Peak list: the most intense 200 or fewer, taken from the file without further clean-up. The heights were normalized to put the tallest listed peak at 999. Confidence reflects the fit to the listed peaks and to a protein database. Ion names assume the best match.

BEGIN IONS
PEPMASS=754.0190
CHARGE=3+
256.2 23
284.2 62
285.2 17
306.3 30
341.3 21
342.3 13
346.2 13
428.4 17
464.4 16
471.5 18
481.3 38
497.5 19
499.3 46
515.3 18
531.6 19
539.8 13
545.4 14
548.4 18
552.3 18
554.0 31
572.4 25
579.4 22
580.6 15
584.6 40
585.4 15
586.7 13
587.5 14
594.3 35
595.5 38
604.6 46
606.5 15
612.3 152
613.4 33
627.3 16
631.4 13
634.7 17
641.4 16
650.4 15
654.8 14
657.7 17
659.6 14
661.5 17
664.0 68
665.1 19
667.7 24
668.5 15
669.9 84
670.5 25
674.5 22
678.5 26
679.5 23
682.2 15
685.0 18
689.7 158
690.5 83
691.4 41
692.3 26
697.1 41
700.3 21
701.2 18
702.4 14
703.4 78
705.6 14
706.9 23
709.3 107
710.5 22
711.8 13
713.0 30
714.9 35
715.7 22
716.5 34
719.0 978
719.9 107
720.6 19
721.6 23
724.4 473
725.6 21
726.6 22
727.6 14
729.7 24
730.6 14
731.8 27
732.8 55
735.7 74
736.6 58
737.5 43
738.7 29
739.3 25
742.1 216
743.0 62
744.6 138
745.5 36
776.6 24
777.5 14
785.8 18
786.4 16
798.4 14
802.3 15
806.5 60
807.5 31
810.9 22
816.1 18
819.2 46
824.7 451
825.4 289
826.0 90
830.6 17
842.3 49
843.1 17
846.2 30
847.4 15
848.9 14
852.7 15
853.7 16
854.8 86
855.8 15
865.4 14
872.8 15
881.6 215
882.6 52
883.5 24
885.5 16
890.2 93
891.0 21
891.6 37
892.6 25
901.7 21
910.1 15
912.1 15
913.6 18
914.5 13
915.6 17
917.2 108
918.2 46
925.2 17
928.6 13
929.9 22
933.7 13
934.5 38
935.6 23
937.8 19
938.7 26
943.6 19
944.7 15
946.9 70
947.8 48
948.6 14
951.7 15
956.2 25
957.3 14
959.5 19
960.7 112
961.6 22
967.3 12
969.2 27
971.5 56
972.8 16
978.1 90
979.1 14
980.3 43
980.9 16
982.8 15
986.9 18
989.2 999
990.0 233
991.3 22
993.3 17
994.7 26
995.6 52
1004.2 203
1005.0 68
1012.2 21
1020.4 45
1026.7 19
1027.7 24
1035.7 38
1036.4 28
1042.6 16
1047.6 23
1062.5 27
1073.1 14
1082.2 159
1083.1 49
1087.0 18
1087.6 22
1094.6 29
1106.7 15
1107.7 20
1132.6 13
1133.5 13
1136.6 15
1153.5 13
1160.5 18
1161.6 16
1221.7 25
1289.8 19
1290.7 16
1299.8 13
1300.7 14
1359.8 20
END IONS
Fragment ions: 256.2: a2 | 284.2: b2 | 306.3: y2 | 341.3: b3 | 499.3: b5 | 612.3: b6 | 613.4: b6+i | 690.5: y6 | 709.3: b7 | 710.5: b7+i | 719.0: y12^2 | 824.7: y14^2 | 881.6: y15^2 | 890.2: y8 | 917.2: y16^2 | 960.7: y17^2 | 971.5: b9 | 978.1: b18^2 | 989.2: y18^2 | 1082.2: y19^2
Rank 1: PWGSAIPDFRNEAEPSAEMR (0.99)
Mods: none
Error: -1.2 ppm
Share of listed intensity explained: 38%
Backbone bonds with an ion: 12 of 19
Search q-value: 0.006
From protein: AprB (aprB, A8JZM2)
Location: 90-109
Stretches of unproven order: R10-E12, A13-E14, P15-E18, M19-R20

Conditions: The study covers Bathymodiolus thermophilus and Bathymodiolus azoricus. Conditions of this sample: material: gill tissue. enzyme=trypsin. Fragment m/z values are accurate only to about 0.5.